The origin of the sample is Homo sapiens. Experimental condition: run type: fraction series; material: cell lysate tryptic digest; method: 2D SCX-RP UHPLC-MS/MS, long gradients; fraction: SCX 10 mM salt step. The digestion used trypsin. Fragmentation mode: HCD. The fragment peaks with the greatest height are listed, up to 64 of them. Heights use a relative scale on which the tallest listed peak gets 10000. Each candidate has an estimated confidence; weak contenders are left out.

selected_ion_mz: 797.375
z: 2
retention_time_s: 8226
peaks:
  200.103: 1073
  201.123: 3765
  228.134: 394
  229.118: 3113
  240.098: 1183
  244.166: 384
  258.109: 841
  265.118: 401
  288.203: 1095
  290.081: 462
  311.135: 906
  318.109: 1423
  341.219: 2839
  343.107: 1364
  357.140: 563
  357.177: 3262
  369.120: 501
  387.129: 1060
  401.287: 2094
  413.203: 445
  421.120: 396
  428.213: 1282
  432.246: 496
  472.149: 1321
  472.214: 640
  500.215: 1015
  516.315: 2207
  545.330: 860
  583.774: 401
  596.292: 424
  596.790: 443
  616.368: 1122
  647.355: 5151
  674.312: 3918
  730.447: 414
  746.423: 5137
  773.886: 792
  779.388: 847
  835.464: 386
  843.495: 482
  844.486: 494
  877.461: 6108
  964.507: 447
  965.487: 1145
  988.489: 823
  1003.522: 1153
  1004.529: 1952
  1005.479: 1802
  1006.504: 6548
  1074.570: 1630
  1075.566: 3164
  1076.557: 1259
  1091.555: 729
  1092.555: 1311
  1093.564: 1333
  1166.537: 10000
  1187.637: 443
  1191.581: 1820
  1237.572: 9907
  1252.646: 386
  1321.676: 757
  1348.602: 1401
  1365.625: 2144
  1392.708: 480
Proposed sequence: VQ[Deamidated]QAC[Carbamidomethyl]EMVMDILR
P(correct): 0.99
PTMs: deamidation on Q2 and carbamidomethylation on C5
Matched intensity: 63%
Bonds covered: 10 of 12
Protein match: Far upstream element-binding protein 2 (KHSRP, Q92945)
Location: 292-304
Observed mass: 1592.735 Da
Fragment assignments:
1166.537 y(9)
1237.572 y(10)
1006.504 y(8)
877.461 y(7)
647.355 y(5)
746.423 y(6)
674.312 y(11)-H2O 2+
201.123 a(2)
357.177 b(3)
229.118 b(2)
516.315 y(4)
1365.625 y(11)
401.287 y(3)
1348.602 y(11)-NH3
428.213 b(4)
288.203 y(2)
200.103 int(QA)
258.109 int(Q[Deamidated]Q)
988.489 y(8)-H2O
290.081 int(C[Carbamidomethyl]E)
583.774 y(9) 2+
421.120 int(C[Carbamidomethyl]EM)